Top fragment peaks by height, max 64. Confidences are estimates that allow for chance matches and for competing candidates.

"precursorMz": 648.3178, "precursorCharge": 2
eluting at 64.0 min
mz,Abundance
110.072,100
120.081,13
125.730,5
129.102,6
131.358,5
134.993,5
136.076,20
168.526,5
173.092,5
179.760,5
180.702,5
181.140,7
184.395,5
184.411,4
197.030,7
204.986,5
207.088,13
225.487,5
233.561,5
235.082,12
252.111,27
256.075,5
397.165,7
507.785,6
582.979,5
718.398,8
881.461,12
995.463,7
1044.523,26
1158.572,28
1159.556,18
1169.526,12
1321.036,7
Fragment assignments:
y1: 181.14
y5: 718.40
y6: 881.46
y7: 1044.52
y8: 1158.57
b2: 252.11
b2-17: 235.08
b3-18: 397.17
immonium H: 110.07
immonium F: 120.08
immonium Y: 136.08
Best hit: HNYYFINYR(+6.02) (99%)
Mods: a heavy SILAC label on R9
Precursor mass error: +1.6 ppm
Bonds covered: 5 of 8
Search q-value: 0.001
Organism: Homo sapiens
Measured neutral mass: 1294.621 Da

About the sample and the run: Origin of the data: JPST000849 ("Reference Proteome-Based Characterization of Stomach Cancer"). This sample is of Homo sapiens origin. Sample details: strain: SNU-1; material: cells; health: stomach cancer; fraction: fraction 7. Protease used: trypsin. MS instrument: Q Exactive | fragmentation: HCD.